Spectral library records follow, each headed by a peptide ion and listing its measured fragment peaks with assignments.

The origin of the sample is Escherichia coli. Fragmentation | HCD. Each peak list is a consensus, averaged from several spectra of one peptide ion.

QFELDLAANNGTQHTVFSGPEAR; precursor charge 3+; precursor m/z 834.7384
mz 120.0810 abund 52 "imm F"
mz 129.1022 abund 37
mz 136.0761 abund 68
mz 147.1127 abund 41
mz 175.1196 abund 48 "y1+"
mz 228.1346 abund 22
mz 231.1131 abund 42
mz 248.1399 abund 37 "a2+"
mz 259.1078 abund 24 "b2-NH3+"
mz 276.1335 abund 35 "b2+"
mz 303.4165 abund 100
mz 388.1508 abund 36 "b3-NH3+"
mz 405.1792 abund 24 "b3+"
mz 616.2764 abund 25
mz 749.3510 abund 32
mz 763.3691 abund 31 "y7+"
mz 807.8822 abund 28 "y15++"
mz 808.3834 abund 34 "y15++ M+1"
mz 817.3901 abund 26 "b7+"
mz 825.8932 abund 57
mz 826.4092 abund 47
mz 829.0691 abund 85 "prec-NH3+++"
mz 843.4046 abund 54 "y16++"
mz 862.4388 abund 34 "y8+"
mz 878.9205 abund 41 "y17++"
mz 879.4188 abund 68 "y17++ M+1"
mz 897.4525 abund 31
mz 935.4626 abund 35 "y18++"
mz 963.4794 abund 25 "y9+"
mz 993.4802 abund 40
mz 1051.5234 abund 23
mz 1091.5505 abund 25
mz 1100.5562 abund 33 "y10+"
mz 1220.5898 abund 31
Confidence: very strong, 99%

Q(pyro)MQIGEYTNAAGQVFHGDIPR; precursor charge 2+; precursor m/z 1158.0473
mz 175.1188 abund 16 "y1+"
mz 243.0795 abund 6 "b2+"
mz 272.1715 abund 45 "y2+"
mz 300.1549 abund 8 "int(IGE)"
mz 301.7826 abund 77
mz 371.1379 abund 100 "b3+"
mz 385.2551 abund 45 "y3+"
mz 456.2269 abund 22 "a4+"
mz 484.2220 abund 41 "b4+"
mz 541.2433 abund 34 "b5+"
mz 557.3030 abund 39 "y5+"
mz 670.2851 abund 21 "b6+"
mz 694.3624 abund 35 "y6+"
mz 841.4308 abund 34 "y7+"
mz 940.4979 abund 15 "y8+"
mz 1068.5564 abund 7 "y9+"
mz 1119.4742 abund 19 "b10+"
mz 1125.5784 abund 38 "y10+"
mz 1196.6152 abund 32 "y11+"
mz 1267.6504 abund 20 "y12+"
mz 1381.6923 abund 21 "y13+"
mz 1482.7429 abund 28 "y14+"
mz 1534.7661 abund 56
mz 1645.8025 abund 18 "y15+"
mz 1831.8610 abund 17 "y17+"
mz 1930.8301 abund 7 "b18+"
Confidence: very strong, 99%

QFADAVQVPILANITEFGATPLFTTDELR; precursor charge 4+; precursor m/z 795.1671
mz 229.1177 abund 10
mz 231.1132 abund 7
mz 276.1336 abund 8 "b2+"
mz 288.2023 abund 13 "y2+"
mz 315.1286 abund 4
mz 324.2283 abund 14 "int(PIL)"
mz 358.2135 abund 7 "int(PLF)"
mz 380.6841 abund 7
mz 395.2650 abund 9 "int(PILA)"
mz 417.2453 abund 21 "y3+"
mz 445.1714 abund 12 "b4-NH3+"
mz 488.2183 abund 6
mz 492.2812 abund 10
mz 504.2505 abund 7
mz 509.3073 abund 11 "int(PILAN)"
mz 516.2092 abund 17 "b5-NH3+"
mz 532.2724 abund 9 "y4+"
mz 533.2353 abund 26 "b5+"
mz 546.2921 abund 13 "y9++"
mz 588.2977 abund 6 "y10-NH3++"
mz 604.3143 abund 12 "a6+"
mz 615.2798 abund 12 "b6-NH3+"
mz 632.3075 abund 33 "b6+"
mz 734.3677 abund 42 "y6+"
mz 742.3549 abund 11 "b7-H2O+"
mz 743.3473 abund 10 "b7-H2O+ M+1"
mz 760.3594 abund 26 "b7+"
mz 841.4215 abund 17 "b8-H2O+"
mz 842.4142 abund 11 "b8-H2O+ M+1"
mz 859.4325 abund 24 "b8+"
mz 881.4372 abund 58 "y7+"
mz 994.5142 abund 23 "y8+"
mz 1091.5710 abund 100 "y9+"
mz 1148.6010 abund 14
mz 1192.6180 abund 21 "y10+"
mz 1320.6768 abund 19 "y12+"
mz 1467.7544 abund 10 "y13+"
mz 1697.8210 abund 8 "y15+"
Confidence: very strong, 99%